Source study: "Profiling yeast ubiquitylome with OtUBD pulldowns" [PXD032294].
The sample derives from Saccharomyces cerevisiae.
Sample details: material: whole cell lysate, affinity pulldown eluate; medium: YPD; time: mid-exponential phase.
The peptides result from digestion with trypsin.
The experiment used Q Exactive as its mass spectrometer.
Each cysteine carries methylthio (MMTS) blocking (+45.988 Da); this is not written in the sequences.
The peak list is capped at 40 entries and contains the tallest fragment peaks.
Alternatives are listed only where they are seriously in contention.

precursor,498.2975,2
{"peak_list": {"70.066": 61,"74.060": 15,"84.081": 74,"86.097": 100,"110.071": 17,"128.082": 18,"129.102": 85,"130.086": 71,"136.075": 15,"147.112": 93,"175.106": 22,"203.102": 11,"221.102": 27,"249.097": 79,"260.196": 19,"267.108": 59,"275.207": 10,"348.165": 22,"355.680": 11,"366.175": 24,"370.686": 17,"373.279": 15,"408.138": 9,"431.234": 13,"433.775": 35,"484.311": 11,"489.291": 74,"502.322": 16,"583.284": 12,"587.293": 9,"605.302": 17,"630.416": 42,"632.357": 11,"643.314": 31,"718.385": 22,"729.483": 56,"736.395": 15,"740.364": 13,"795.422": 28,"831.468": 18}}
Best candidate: EHVKELLK, probability 0.99
Calculated monoisotopic mass: 994.5811 Da
Precursor mass error: -0.7 ppm
Share of listed intensity explained: 74%
Bond coverage: 7 of 7
Source protein: Large ribosomal subunit protein uL1A (RPL1A, P0CX43)
Protein positions: 11-18
Species: Saccharomyces cerevisiae
Measured neutral mass: 994.580 Da
Order not shown by the fragments: none
Peak annotations:
* 147.112 = y1+
* 260.196 = y2+
* 373.279 = y3+
* 502.322 = y4+
* 630.416 = y5+
* 729.483 = y6+
* 433.775 = y7++
* 267.108 = b2+
* 366.175 = b3+
* 736.395 = b6+
* 129.102 = y1-H2O+
* 130.086 = y1-NH3+
* 484.311 = y4-H2O+
* 249.097 = b2-H2O+
* 348.165 = b3-H2O+
* 605.302 = b5-H2O+
* 718.385 = b6-H2O+
* 831.468 = b7-H2O+
* 489.291 = precursor-H2O++
* 84.081 = immonium K-NH3
* 86.097 = immonium L/I
* 110.071 = immonium H